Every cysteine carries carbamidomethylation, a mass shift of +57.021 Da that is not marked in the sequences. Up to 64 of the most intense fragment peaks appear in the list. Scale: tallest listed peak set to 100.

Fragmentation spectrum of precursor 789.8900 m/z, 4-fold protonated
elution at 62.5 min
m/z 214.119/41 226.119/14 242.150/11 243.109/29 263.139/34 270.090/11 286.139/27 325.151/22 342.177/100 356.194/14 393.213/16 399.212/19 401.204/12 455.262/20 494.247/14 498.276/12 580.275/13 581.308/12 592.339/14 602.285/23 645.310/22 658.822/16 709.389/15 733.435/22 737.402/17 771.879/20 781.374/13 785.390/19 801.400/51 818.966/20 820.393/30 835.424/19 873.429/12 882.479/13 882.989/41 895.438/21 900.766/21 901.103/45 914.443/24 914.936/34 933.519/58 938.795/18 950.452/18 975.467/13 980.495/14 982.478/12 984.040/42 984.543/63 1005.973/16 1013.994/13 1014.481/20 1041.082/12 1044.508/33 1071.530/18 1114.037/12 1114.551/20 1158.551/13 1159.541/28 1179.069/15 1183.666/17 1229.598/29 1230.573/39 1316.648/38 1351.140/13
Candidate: VNQIGSVTESLQACKLAQANGWGVM[+15.9949]VSHR (prob. 0.90)
Modifications: oxidation on M25
Monoisotopic mass: 3155.5604 Da
Error: -9.4 ppm
Explained intensity: 37%
Cleavages seen: 14 of 28
From protein: Alpha-enolase (ENO1, P06733)
Position in protein: 344-372
Precursor neutral mass: 3155.531 Da
Order not fixed by the main ion series: V1-N2, G5-V7, T8-S10, L11-C14, K15-Q18, G23-V24, S27-R29
Annotation: 214.119 (b2), 243.109 (int(ANG)), 325.151 (b3-NH3), 342.177 (b3), 356.194 (int(NQI)), 399.212 (y3), 401.204 (y7++), 455.262 (b4), 494.247 (y8++), 498.276 (y4), 581.308 (b6-H2O), 645.310 (y5), 737.402 (y7-CH4SO), 785.390 (p-H2O++++), 801.400 (y7), 820.393 (y22+++), 835.424 (y15++), 1005.973 (y18-H2O++), 1044.508 (y9), 1071.530 (y19++), 1158.551 (y10), 1229.598 (y11)

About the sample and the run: Sample origin: Homo sapiens. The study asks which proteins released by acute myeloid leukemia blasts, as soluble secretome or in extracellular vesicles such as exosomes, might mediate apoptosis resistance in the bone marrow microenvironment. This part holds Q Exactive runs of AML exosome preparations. Recorded for this sample: material: exosomes (extracellular vesicles) from AML blasts; clinical group: acute myeloid leukemia; method: LC-MS/MS, Q Exactive. Proteins were proteolysed with trypsin. For these spectra the fragmentation method was HCD.